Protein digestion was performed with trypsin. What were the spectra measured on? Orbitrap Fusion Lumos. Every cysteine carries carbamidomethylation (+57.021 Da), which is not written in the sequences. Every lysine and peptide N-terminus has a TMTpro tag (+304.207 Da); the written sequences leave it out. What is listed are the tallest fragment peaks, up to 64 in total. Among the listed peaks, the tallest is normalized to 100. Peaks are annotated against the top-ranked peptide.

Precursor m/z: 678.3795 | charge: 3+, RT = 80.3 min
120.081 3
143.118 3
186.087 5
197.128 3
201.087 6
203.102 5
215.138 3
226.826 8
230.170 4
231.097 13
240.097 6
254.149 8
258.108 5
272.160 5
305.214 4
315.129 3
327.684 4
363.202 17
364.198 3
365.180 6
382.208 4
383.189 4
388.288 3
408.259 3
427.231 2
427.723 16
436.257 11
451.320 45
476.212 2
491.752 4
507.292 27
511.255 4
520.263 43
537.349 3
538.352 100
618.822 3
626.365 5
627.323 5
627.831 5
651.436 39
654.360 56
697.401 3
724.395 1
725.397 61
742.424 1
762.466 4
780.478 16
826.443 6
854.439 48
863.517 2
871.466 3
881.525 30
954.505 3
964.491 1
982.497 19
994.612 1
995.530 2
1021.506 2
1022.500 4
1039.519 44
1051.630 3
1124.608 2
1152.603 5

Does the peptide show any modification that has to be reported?
Nope.

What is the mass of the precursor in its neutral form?
It is 2032.117 Da, since (m/z − 1.00728) × 3 gives that value.

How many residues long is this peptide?
13 residues in total.

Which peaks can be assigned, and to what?
451.32 y(1)+ +K; 538.35 y(2)+ +S; 651.44 y(3)+ +L; 780.48 y(4)+ +E; 881.53 y(5)+ +T; 994.61 y(6)+ +I; 1051.63 y(7)+ +G; 436.26 b(1)+ +M; 507.29 b(2)+ +A; 654.36 b(3)+ +F; 725.40 b(4)+ +A; 854.44 b(5)+ +E; 982.50 b(6)+ +Q; 1039.52 b(7)+ +G; 1152.60 b(8)+ +I; 762.47 y(4)-H2O+; 863.52 y(5)-H2O+; 964.49 b(6)-H2O+; 1021.51 b(7)-H2O+; 1022.50 b(7)-NH3+; 408.26 a(1)+; 626.37 a(3)+; 697.40 a(4)+; 826.44 a(5)+; 954.51 a(6)+; 1124.61 a(8)+; 186.09 internal QG; 197.13 internal IT-H2O; 201.09 internal AE; 203.10 internal TE-CO; 215.14 internal IT; 231.10 internal TE; 240.10 internal EQ-H2O; 254.15 internal GIT-H2O; 258.11 internal EQ; 272.16 internal GIT; 315.13 internal EQG; 476.21 internal FAEQ; 120.08 imm(F); 305.21 tag ion

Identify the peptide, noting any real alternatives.
MAFAEQGITELSK
Posterior probability: 0.99